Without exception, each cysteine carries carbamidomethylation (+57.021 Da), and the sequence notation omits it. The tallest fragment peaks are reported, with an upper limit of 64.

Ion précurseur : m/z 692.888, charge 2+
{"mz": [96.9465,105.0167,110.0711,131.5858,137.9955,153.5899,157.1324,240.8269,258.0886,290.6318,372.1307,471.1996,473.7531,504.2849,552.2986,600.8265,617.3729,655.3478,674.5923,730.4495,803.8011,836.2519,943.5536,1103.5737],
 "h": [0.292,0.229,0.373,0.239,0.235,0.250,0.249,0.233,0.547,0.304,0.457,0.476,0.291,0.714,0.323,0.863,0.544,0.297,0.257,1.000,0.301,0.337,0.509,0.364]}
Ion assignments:
ion	m/z
a(2)	157.1324
internal PC	258.0886
internal PCN	372.1307
internal PCNV	471.1996
y(4)	504.2849
y(9)^2	552.2986
y(10)^2	600.8265
y(5)	617.3729
y(6)	730.4495
y(8)	943.5536
y(9)	1103.5737
Top hit: IAPCNVLISNRK - near certain, 99%
Explained intensity: 62%
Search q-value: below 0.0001
Taxon: Nitrospira moscoviensis
Neutral mass: 1383.761 Da

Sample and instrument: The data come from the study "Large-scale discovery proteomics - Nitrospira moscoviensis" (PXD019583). Organism: Nitrospira moscoviensis. Cleavage enzyme: trypsin. The measurements were made on Q Exactive.